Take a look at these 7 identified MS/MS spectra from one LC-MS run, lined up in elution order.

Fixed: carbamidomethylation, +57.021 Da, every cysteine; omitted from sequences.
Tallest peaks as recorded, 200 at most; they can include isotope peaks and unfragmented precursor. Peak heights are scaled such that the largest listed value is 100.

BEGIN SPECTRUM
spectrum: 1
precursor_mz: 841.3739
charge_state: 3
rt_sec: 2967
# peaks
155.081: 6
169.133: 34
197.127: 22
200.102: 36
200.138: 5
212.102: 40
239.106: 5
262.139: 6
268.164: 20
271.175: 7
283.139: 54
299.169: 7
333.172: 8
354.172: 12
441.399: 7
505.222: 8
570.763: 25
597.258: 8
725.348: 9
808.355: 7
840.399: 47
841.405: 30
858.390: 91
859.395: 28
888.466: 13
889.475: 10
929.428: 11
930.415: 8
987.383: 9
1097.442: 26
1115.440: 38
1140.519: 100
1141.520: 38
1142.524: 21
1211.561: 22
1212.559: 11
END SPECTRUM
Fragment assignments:
262.139  y2+ +KD
333.172  y3+ +A
505.222  y5+ +GD
858.390  y9+
929.428  y10+ +A
1140.519  y12+ +PN
570.763  y12++
1211.561  y13+ +A
200.102  b3+ +GAA
299.169  b4+ +V
987.383  b10+
1115.440  b12+ +GA
1097.442  b12-H2O+
271.175  a4+
169.133  int(PV-CO)
197.127  int(PV)
200.138  int(AK)
212.102  int(PN)
268.164  int(APV)
283.139  int(APN)
859.395  y9+ isotope
1141.520  y12+ isotope
1142.524  y12+ 2nd isotope
1212.559  y13+ isotope
Suggested sequence: GAAVADDEEEGAPVAPNAPNAAGDAKD, 0.90
Modifications: none | Matched intensity: 81% | Order taken from the database: G1-A3, A5-E10, G11-A12, P13-V14, P16-N17, P19-A22, G23-D24, K26-D27

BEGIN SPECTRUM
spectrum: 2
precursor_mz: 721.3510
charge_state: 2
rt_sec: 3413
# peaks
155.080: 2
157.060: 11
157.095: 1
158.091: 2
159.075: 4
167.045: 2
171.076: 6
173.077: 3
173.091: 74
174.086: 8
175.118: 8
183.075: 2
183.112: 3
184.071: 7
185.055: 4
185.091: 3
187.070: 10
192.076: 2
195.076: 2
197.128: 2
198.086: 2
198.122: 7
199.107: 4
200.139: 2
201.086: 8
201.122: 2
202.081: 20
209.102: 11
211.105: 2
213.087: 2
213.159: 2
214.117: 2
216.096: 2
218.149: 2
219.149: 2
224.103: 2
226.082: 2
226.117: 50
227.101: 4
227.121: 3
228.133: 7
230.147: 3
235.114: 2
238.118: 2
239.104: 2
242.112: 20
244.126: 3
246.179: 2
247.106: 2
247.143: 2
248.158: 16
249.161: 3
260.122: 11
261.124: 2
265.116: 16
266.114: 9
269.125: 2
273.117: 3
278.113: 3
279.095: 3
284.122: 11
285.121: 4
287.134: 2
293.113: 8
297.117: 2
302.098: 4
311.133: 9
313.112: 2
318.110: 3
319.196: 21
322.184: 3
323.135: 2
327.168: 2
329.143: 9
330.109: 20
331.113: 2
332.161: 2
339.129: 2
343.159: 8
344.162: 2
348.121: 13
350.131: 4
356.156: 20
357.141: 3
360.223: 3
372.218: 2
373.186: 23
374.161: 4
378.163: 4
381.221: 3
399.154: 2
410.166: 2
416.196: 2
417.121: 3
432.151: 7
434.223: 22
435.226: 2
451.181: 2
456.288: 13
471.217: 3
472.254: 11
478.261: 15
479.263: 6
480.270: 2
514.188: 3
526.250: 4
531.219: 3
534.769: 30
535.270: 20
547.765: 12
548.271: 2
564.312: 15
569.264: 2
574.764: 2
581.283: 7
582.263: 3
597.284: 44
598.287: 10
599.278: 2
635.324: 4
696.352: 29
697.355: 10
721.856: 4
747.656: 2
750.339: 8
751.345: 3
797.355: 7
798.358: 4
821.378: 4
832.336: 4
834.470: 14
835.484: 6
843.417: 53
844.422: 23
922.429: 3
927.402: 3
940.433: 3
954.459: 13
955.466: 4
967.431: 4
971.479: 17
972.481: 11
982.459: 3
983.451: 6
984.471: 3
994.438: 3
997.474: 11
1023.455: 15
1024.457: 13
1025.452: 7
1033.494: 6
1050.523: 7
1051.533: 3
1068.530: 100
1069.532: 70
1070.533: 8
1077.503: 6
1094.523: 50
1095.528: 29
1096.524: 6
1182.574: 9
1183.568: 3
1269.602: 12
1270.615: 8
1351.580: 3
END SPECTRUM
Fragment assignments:
248.158  y2+ +TK
319.196  y3+ +A
434.223  y4+ +D
597.284  y5+ +Y
696.352  y6+ +V
843.417  y7+ +F
971.479  y8+ +Q
1068.530  y9+ +P
534.769  y9++
1182.574  y10+ +N
1269.602  y11+ +S
173.091  b2+ +TA
260.122  b3+ +S
374.161  b4+ +N
471.217  b5+ +P
599.278  b6+ +Q
230.147  y2-H2O+
954.459  y8-NH3+
1050.523  y9-H2O+
526.250  y9-NH3++
155.080  b2-H2O+
242.112  b3-H2O+
356.156  b4-H2O+
357.141  b4-NH3+
159.075  int(AS)
174.086  int(SN-CO)
184.071  int(SN-H2O)
187.070  int(DA)
198.122  int(PQ-CO)
202.081  int(SN)
219.149  int(FV-CO)
226.117  int(PQ)
247.143  int(FV)
273.117  int(ASN)
279.095  int(YD)
350.131  int(YDA)
373.186  int(PQF)
378.163  int(VYD)
451.181  int(YDAT)
472.254  int(PQFV)
750.339  int(PQFVYD)
227.121  int(PQ) isotope
249.161  y2+ isotope
261.124  b3+ isotope
435.226  y4+ isotope
535.270  y9++ isotope
598.287  y5+ isotope
697.355  y6+ isotope
751.345  int(PQFVYD) isotope
844.422  y7+ isotope
955.466  y8-NH3+ isotope
972.481  y8+ isotope
1051.533  y9-H2O+ isotope
1069.532  y9+ isotope
1070.533  y9+ 2nd isotope
1183.568  y10+ isotope
1270.615  y11+ isotope
Suggested sequence: TASNPQFVYDATK, 0.99
Modifications: none | Matched intensity: 59% | Order taken from the database: T1-A2, T12-K13

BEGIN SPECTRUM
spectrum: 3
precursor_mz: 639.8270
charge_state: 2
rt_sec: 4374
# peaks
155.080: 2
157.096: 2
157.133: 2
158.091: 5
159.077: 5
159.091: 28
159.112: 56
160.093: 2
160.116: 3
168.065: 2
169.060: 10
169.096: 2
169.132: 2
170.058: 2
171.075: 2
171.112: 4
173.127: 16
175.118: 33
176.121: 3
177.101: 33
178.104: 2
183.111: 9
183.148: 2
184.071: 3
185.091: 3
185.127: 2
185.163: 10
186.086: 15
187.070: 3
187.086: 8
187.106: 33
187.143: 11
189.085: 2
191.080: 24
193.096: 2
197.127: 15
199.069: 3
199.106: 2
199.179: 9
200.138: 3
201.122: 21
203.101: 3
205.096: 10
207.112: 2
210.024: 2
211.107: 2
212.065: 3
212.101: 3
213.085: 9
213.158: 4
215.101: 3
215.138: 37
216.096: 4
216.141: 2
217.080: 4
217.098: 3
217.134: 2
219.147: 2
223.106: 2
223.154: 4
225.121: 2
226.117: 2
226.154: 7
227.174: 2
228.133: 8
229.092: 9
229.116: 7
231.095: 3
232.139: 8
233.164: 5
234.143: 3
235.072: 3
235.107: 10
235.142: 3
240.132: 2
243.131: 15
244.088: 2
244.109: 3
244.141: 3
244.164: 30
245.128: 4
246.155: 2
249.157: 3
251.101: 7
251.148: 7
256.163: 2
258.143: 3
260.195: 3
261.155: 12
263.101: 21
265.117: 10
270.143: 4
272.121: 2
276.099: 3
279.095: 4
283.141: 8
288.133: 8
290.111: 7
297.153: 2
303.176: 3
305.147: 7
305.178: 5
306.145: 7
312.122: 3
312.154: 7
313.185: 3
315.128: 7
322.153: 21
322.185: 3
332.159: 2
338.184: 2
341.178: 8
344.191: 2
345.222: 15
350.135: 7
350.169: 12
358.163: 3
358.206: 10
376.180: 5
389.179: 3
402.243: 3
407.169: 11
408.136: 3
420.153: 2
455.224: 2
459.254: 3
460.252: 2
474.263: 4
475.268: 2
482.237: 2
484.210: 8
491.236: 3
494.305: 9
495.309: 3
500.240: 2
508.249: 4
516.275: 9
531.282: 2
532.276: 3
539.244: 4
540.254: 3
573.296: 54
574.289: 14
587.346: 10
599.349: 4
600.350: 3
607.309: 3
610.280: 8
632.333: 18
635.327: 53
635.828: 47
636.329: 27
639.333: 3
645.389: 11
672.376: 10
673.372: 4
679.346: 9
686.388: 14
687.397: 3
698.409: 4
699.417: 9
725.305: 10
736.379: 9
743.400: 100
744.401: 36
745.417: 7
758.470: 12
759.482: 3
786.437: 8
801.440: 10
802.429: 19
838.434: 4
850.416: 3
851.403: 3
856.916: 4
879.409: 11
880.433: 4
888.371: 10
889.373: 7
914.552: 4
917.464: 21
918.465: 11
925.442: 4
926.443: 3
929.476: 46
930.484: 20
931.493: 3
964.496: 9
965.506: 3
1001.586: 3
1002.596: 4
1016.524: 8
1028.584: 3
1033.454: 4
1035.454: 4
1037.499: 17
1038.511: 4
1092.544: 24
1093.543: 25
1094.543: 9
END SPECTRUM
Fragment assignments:
244.164  y2+ +PK
358.206  y3+ +N
459.254  y4+ +T
516.275  y5+ +G
573.296  y6+ +G
743.400  y8+ +GI
929.476  y9+ +W
1092.544  y10+ +Y
187.106  b2+ +SV
350.169  b3+ +Y
226.154  y2-H2O+
341.178  y3-NH3+
169.096  b2-H2O+
332.159  b3-H2O+
159.112  a2+
216.096  int(GGT)
228.133  int(GIG)
407.169  int(YWG)
159.091  imm W
160.093  imm W isotope
160.116  a2+ isotope
744.401  y8+ isotope
930.484  y9+ isotope
931.493  y9+ 2nd isotope
1093.543  y10+ isotope
1094.543  y10+ 2nd isotope
Suggested sequence: SVYWGIGGTNPK, 0.98
Modifications: none | Matched intensity: 31% | Order taken from the database: S1-V2, G5-I6, P11-K12

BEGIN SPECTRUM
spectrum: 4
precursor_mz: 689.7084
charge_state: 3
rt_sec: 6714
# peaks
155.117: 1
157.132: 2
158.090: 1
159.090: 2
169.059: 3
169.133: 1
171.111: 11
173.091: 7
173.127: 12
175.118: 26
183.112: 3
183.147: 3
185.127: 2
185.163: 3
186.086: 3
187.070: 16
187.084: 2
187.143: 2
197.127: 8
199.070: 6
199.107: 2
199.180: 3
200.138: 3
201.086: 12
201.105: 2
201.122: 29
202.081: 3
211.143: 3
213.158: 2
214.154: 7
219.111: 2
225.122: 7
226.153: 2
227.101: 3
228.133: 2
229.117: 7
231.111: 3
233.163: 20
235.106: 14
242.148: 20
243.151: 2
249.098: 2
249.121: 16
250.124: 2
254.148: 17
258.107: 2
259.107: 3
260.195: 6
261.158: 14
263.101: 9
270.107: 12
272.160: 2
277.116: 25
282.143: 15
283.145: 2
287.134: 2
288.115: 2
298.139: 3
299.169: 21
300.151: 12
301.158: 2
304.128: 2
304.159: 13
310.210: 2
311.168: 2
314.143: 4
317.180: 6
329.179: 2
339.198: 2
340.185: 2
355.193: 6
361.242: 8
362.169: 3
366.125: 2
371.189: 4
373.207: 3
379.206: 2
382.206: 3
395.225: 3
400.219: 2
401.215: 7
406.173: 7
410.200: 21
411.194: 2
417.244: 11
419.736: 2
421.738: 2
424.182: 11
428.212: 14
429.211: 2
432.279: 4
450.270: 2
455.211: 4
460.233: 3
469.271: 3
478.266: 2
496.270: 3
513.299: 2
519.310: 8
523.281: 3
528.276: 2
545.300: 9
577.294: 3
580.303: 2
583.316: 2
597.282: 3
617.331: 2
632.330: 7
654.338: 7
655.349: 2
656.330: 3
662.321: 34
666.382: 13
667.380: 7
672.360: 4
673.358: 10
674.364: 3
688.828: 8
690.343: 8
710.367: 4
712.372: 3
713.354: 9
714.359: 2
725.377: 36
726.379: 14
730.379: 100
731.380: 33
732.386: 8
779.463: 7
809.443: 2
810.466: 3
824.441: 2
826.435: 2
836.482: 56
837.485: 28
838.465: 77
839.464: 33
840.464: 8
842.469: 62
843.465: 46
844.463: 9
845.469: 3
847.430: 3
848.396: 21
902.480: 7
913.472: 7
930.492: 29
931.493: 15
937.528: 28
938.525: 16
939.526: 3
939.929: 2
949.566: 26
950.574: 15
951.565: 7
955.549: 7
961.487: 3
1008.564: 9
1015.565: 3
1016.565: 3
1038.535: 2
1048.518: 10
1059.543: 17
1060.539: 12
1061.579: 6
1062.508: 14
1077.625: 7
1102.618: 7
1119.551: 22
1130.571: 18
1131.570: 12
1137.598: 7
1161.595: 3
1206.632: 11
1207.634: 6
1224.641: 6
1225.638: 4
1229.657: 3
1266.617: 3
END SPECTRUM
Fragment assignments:
175.118  y1+ +R
304.159  y2+ +E
417.244  y3+ +L
545.300  y4+ +Q
673.358  y5+ +Q
730.379  y6+ +G
930.492  y8+ +SI
1059.543  y9+ +E
1130.571  y10+ +A
226.153  b2+ +KP
355.193  b3+ +E
654.338  b6+ +LDA
725.377  b7+ +A
838.465  b8+ +L
419.736  b8++
937.528  b9+ +V
469.271  b9++
1008.564  b10+ +A
1137.598  b11+ +E
1224.641  b12+ +S
158.090  y1-NH3+
287.134  y2-NH3+
400.219  y3-NH3+
528.276  y4-NH3+
655.349  y5-H2O+
656.330  y5-NH3+
712.372  y6-H2O+
713.354  y6-NH3+
826.435  y7-NH3+
913.472  y8-NH3+
961.487  y18-NH3++
450.270  b4-H2O+
496.270  b10-NH3++
1206.632  b12-H2O+
810.466  a8+
258.107  int(DAA)
270.107  int(AES-H2O)
288.115  int(AES)
299.169  int(IGQ)
300.151  int(LDA)
314.143  int(GQQ)
340.185  int(PEL)
371.189  int(QLE)
455.211  int(PELD)
597.282  int(PELDAA)
301.158  int(LDA) isotope
674.364  y5+ isotope
714.359  y6-NH3+ isotope
726.379  b7+ isotope
731.380  y6+ isotope
732.386  y6+ 2nd isotope
839.464  b8+ isotope
840.464  b8+ 2nd isotope
931.493  y8+ isotope
938.525  b9+ isotope
939.526  b9+ 2nd isotope
1060.539  y9+ isotope
1131.570  y10+ isotope
1207.634  b12-H2O+ isotope
1225.638  b12+ isotope
Suggested sequence: KPELDAALVAESIGQQLER, 0.99
Modifications: none | Matched intensity: 42% | Order taken from the database: K1-P2, L4-A6

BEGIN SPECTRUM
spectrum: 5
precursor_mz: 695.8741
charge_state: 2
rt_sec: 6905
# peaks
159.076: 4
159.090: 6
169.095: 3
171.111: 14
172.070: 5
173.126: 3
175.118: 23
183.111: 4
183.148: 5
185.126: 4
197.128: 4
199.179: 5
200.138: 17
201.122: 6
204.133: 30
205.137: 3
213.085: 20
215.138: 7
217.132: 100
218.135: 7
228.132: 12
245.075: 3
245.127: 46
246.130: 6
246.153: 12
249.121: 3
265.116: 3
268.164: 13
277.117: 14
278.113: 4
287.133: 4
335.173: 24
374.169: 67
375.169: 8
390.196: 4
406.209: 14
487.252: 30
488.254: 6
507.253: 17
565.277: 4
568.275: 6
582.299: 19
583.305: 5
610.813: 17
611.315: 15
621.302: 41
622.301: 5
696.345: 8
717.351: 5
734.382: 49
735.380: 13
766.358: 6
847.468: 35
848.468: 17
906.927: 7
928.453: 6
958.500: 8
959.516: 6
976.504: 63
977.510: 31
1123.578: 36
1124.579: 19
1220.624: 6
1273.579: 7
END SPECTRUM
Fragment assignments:
204.133  y2+ +GK
335.173  y3+ +M
406.209  y4+ +A
507.253  y5+ +T
621.302  y6+ +N
734.382  y7+ +I
847.468  y8+ +I
976.504  y9+ +E
1123.578  y10+ +F
1220.624  y11+ +P
610.813  y11++
171.111  b2+ +GL
268.164  b3+ +P
717.351  y7-NH3+
958.500  y9-H2O+
200.138  int(IN-CO)
217.132  int(PF-CO)
228.132  int(IN)
245.127  int(PF)
249.121  int(FE-CO)
277.117  int(FE)
287.133  int(NTA)
374.169  int(PFE)
487.252  int(LPFE)
205.137  y2+ isotope
218.135  int(PF-CO) isotope
246.130  int(PF) isotope
375.169  int(PFE) isotope
488.254  int(LPFE) isotope
611.315  y11++ isotope
622.301  y6+ isotope
735.380  y7+ isotope
848.468  y8+ isotope
977.510  y9+ isotope
1124.579  y10+ isotope
Suggested sequence: GLPFEIINTAMGK, 0.99
Modifications: none | Matched intensity: 80% | Order taken from the database: G1-L2, G12-K13

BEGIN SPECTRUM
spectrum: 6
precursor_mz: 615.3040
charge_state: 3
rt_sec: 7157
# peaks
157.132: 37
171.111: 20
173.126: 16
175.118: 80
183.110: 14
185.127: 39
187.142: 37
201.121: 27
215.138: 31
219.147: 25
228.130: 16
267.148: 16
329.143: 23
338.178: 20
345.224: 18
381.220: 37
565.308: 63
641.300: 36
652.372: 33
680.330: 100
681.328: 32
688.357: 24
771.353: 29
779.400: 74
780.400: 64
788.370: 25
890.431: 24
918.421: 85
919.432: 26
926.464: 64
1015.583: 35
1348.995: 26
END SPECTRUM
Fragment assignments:
175.118  y1+ +R
338.178  y2+ +Y
565.308  y4+ +NI
680.330  y5+ +D
779.400  y6+ +V
926.464  y7+ +F
771.353  b7+
918.421  b8+ +F
890.431  a8+
228.130  int(NI)
329.143  int(VDN)
681.328  y5+ isotope
780.400  y6+ isotope
919.432  b8+ isotope
Suggested sequence: DDGRDVLFFVDNIYR, 0.99
Modifications: none | Matched intensity: 58% | Order taken from the database: D1-L7, N12-I13

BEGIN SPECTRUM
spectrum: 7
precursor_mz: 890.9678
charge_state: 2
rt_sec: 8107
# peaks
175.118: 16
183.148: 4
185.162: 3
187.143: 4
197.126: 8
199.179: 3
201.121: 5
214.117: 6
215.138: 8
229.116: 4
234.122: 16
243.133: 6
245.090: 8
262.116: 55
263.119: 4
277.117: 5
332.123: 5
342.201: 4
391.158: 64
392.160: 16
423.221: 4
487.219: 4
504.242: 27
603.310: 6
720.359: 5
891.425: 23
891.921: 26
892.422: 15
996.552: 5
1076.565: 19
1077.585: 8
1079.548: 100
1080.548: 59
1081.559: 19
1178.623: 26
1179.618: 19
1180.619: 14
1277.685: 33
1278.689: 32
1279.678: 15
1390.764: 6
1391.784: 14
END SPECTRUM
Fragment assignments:
175.118  y1+ +R
1079.548  y9+
1178.623  y10+ +V
1277.685  y11+ +V
1390.764  y12+ +I
262.116  b2+ +NF
391.158  b3+ +E
504.242  b4+ +I
603.310  b5+ +V
245.090  b2-NH3+
487.219  b4-NH3+
234.122  a2+
197.126  int(VP)
215.138  int(EI-CO)
243.133  int(EI)
277.117  int(FE)
342.201  int(EIV)
263.119  b2+ isotope
392.160  b3+ isotope
1080.548  y9+ isotope
1081.559  y9+ 2nd isotope
1179.618  y10+ isotope
1180.619  y10+ 2nd isotope
1278.689  y11+ isotope
Suggested sequence: NFEIVVPLYSELMAR, 0.90
Modifications: none | Matched intensity: 77% | Order taken from the database: N1-F2, P7-A14

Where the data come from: Proteins were proteolysed with trypsin. Instrument used: Q Exactive.